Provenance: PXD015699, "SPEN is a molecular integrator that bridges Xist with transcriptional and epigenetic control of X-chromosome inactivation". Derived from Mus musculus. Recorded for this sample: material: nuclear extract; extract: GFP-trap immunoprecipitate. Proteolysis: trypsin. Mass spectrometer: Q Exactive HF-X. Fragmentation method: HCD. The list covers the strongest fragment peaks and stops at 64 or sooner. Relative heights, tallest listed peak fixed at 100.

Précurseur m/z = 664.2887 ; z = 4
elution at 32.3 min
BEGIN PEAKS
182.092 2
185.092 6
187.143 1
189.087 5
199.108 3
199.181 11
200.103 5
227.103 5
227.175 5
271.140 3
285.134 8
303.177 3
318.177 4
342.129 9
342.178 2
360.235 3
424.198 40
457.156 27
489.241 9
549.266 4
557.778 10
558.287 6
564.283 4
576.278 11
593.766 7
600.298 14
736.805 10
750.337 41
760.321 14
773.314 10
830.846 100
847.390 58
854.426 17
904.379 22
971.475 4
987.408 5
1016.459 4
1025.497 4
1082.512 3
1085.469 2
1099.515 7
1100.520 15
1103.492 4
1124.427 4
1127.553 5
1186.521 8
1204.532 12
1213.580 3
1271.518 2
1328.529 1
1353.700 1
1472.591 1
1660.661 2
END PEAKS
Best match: TSGSGFHREGSTPEDDFPSSSGNGNK
Estimated confidence: 0.90
Next best: n/a
PTMs: none
Chemical formula: C108H160N34O45
Monoisotopic mass: 2653.1277 Da
Backbone bonds with an ion: 10 of 25
Source protein: Pre-mRNA-splicing regulator WTAP (Wtap, Q9ER69)
Location: 287-312
Precursor neutral mass: 2653.126 Da
Order not fixed by the main ion series: T1-S2, G3-G10, P13-D16, G22-N23, G24-K26
Fragment assignments:
318.177,y3
489.241,y5
576.278,y6
750.337,y8
847.390,y9
424.198,y9^2+
189.087,b2
1016.459,b10
1103.492,b11
1204.532,b12
830.846,b16^2+
904.379,b17^2+
1085.469,b11-18
1186.521,b12-18
593.766,b12-18^2+
987.408,b19-18^2+
185.092,int PS
199.108,int TP
227.103,int PE
285.134,int FH
342.129,int PED
457.156,int PEDD